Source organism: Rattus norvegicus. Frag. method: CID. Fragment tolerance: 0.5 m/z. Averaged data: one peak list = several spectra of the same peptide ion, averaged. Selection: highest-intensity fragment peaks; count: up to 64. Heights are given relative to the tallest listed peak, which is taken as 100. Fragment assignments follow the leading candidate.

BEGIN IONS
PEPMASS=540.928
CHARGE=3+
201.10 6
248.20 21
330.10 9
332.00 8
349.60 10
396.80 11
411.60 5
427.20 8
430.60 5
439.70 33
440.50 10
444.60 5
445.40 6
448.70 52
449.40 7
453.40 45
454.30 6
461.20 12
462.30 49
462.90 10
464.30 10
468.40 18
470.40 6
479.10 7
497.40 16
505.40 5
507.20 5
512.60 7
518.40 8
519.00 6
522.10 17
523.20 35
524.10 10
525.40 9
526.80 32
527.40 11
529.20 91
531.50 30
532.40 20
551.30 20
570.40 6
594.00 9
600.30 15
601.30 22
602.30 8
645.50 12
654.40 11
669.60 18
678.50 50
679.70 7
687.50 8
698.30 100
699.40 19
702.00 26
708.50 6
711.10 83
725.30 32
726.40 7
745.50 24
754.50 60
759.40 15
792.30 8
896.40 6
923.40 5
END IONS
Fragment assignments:
| m/z | ion |
|---|---|
| 698.30 | y6 |
| 711.10 | y13^2+ |
| 754.50 | y14^2+ |
| 448.70 | y8^2+ |
| 678.50 | b13-H2O^2+ |
| 462.30 | b9^2+ |
| 453.40 | b9-H2O^2+ |
| 725.30 | b7 |
| 526.80 | b10-H2O^2+ |
| 702.00 | y13-H2O^2+ |
| 745.50 | y14-H2O^2+ |
| 248.20 | y2 |
| 551.30 | y5 |
| 699.40 | y6 13C |
| 645.50 | y12-H2O^2+ |
| 654.40 | y12^2+ |
| 464.30 | y4 |
| 525.40 | y10-H2O^2+ |
| 687.50 | b13^2+ |
| 726.40 | b7 13C |
| 570.40 | b11-H2O^2+ |
| 896.40 | y8 |
| 201.10 | b2 |
| 923.40 | b9 |
| 411.60 | b8^2+ |
Plausible peptides:
1) ISLCHGNPTFSSETK (firm, 99%)
Modifications: none
Formula: C69H109N19O24S
Theoretical neutral mass: 1619.7614 Da
Explained intensity: 56%
Organism: Rattus norvegicus
Residues the ladder does not order: C4-N7, S12-E13, T14-K15